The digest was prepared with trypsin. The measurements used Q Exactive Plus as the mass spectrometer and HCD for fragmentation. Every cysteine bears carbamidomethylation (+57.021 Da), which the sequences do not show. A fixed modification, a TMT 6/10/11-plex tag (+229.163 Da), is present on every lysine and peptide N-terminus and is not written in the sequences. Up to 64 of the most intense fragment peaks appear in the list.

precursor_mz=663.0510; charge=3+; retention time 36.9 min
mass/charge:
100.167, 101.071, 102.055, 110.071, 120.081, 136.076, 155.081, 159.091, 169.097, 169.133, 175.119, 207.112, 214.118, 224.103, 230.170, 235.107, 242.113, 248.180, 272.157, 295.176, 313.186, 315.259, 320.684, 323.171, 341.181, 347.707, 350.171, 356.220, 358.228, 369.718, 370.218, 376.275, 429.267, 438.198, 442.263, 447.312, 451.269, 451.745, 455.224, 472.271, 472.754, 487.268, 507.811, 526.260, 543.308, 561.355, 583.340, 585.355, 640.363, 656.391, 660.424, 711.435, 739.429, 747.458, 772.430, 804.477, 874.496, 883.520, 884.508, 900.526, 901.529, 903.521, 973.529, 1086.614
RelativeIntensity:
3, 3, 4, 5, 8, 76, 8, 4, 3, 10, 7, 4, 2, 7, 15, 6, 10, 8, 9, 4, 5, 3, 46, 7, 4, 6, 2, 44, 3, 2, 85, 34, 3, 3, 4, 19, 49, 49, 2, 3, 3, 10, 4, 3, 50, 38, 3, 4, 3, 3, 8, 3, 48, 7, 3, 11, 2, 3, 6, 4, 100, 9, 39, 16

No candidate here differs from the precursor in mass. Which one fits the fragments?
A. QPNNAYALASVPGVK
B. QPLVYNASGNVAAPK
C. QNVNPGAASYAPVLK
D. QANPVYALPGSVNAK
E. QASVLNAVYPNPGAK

QANPVYALPGSVNAK, candidate D.

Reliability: 0.99
Labelled peaks:
mz,ion
101.071,Q immonium
136.076,Y immonium
155.081,int(PG)
207.112,int(YA-CO)
214.118,int(VN)
224.103,int(PGS-H2O)
230.170,whole tag
235.107,int(YA)
242.113,int(PGS)
341.181,int(PGSV)
358.228,b1
376.275,y1
429.267,b2
442.263,y7-H2O(2+)
447.312,y2
451.269,y7(2+)
455.224,int(PGSVN)
507.811,y8(2+)
526.260,int(PGSVNA)
543.308,b3
561.355,y3
640.363,b4
660.424,y4
711.435,a5
739.429,b5
747.458,y5
804.477,y6
883.520,y7-H2O
884.508,y7-NH3
901.529,y7
973.529,b7
1086.614,b8